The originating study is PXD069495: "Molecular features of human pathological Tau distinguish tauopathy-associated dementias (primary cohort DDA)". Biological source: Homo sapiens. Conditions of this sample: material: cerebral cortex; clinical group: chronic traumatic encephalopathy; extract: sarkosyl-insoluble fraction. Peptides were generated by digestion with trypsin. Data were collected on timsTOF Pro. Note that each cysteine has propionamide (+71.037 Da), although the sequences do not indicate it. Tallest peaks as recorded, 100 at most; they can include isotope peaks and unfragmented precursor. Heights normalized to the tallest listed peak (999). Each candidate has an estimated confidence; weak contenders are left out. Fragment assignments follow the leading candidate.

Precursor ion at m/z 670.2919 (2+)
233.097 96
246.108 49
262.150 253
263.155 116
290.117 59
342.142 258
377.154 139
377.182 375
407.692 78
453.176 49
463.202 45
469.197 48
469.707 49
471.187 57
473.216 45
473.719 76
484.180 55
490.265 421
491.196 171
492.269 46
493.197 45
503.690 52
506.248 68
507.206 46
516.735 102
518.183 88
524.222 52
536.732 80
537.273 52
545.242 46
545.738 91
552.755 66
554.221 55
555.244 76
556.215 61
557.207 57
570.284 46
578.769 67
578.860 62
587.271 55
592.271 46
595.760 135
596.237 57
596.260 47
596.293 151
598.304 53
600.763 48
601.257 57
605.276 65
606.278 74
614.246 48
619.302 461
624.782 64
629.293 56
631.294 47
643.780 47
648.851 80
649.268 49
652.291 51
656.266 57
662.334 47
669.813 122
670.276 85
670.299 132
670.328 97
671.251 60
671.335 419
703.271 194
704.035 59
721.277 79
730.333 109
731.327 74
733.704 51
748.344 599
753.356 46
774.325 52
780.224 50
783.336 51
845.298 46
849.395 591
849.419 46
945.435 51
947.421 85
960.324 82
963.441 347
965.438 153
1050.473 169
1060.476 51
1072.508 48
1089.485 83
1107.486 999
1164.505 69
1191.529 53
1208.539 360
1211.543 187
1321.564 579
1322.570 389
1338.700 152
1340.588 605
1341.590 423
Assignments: y2+ = 262.15; y3+ = 377.18; y4+ = 490.27; y5+ = 619.30; y6+ = 748.34; y7+ = 849.40; y8+ = 963.44; y9+ = 1050.47; y10+ = 1107.49; y11+ = 1208.54; b2+ = 233.10; b3+ = 290.12; b4+ = 377.15; b5+ = 491.20; b7+ = 721.28; y6-H2O+ = 730.33; y6-NH3+ = 731.33; y8-H2O+ = 945.44; y8-H2O++ = 473.22; y8-NH3++ = 473.72; y9-H2O++ = 516.74; y10-H2O+ = 1089.49; y10-H2O++ = 545.24; y10-NH3++ = 545.74; y11-NH3+ = 1191.53; y11-H2O++ = 595.76; b7-H2O+ = 703.27; int. TGS = 246.11; y11-H2O++ isotope = 596.26
Candidate: MTGSNTEEIDSR
Probability: 99%
Modifications: none
Monoisotopic mass: 1338.5722 Da
Error: -2.2 ppm
Intensity explained: 47%
Cleavages seen: 10 of 11
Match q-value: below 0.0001
Protein match: Oxidation resistance protein 1 (OXR1, Q8N573)
Protein positions: 304-315
Taxon: Homo sapiens